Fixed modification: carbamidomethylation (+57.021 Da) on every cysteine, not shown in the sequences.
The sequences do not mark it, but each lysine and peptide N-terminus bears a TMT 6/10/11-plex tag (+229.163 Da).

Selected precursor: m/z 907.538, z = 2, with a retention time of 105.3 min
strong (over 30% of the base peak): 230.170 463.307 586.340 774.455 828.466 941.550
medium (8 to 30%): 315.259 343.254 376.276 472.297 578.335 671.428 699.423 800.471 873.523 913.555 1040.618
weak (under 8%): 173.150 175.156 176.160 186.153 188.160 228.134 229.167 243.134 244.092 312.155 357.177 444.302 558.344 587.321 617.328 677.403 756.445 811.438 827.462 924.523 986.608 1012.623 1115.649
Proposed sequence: IENLELVPVDSK
Chance of being right: 99%
Calculated mass: 1813.0603 Da | Share of listed intensity explained: 95% | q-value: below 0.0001 | Source protein: Villin-1 (VIL1, P09327) | Taxon: Homo sapiens | Order taken from the database: none
Ion assignments:
cleaved tag 230.17
b5 828.47
y5 774.46
y2 463.31
b6 941.55
b3 586.34
b2 472.30
b4 699.42
b1 343.25
b7 1040.62
a1 315.26
y3 578.34
a4 671.43
y6 873.52
y1 376.28
a5 800.47
a6 913.56
a2 444.30
a3 558.34
y7 986.61
int(ENL) 357.18
a7 1012.62
y8 1115.65
int(LE) 243.13
int(PVD) 312.16
b5-NH3 811.44
y5-H2O 756.45
y4 677.40
int(EN) 244.09
int(NL) 228.13
b6-NH3 924.52

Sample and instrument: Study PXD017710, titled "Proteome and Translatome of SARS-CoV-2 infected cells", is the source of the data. The sample comes from Homo sapiens. Sample details: run type: fraction series; material: cells; fraction: 4. Digestion enzyme: trypsin. Acquisition: HCD on Q Exactive HF.